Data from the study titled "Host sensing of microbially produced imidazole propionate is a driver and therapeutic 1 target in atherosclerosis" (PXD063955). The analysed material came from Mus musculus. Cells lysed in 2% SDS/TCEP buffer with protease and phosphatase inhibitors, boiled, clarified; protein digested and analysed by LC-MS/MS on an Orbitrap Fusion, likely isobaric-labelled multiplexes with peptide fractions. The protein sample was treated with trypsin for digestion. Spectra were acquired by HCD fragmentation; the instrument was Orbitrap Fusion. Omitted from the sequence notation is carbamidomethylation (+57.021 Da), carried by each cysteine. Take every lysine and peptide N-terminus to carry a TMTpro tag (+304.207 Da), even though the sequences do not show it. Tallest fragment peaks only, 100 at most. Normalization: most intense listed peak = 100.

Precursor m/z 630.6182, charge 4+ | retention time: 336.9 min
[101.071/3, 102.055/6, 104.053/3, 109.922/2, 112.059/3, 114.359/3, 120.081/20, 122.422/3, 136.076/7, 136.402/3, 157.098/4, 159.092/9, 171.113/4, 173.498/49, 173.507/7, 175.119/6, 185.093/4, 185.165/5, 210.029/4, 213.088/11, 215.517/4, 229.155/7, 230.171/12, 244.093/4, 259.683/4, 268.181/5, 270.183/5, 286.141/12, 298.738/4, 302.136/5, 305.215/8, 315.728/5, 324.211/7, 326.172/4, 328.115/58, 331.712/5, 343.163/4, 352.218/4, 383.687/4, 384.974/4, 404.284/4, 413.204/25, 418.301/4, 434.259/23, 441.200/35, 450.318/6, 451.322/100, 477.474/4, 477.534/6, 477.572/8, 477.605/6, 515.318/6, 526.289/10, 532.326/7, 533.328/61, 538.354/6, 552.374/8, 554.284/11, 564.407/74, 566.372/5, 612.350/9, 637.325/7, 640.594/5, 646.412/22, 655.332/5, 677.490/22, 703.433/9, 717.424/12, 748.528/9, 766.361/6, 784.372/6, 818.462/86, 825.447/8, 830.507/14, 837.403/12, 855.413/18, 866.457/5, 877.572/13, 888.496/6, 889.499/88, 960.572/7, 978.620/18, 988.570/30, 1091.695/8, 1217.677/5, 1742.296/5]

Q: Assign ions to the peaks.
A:
- y1 +K, 451.322
- y2 +L, 564.407
- y3 +I, 677.490
- y4 +A, 748.528
- y5 +E, 877.572
- y6 +T, 978.620
- y7 +L, 1091.695
- b1 +E, 434.259
- b2 +V, 533.328
- b3 +L, 646.412
- b4 +G, 703.433
- b5 +D, 818.462
- b6 +A, 889.499
- b7 +V, 988.570
- b2-H2O, 515.318
- a7, 960.572
- int. LG, 171.113
- int. PD-CO, 185.093
- int. PD, 213.088
- int. GDA, 244.093
- int. VLG, 270.183
- int. LGD, 286.141
- int. TEA, 302.136
- int. PDD, 328.115
- int. GDAV, 343.163
- int. PDDI, 441.200
- int. PDDIL, 554.284
- int. PDDILT, 655.332
- imm(E), 102.055
- tag ion, 305.215

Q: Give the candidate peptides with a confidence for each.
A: EVLGDAVPDDILTEAILK, probability 0.99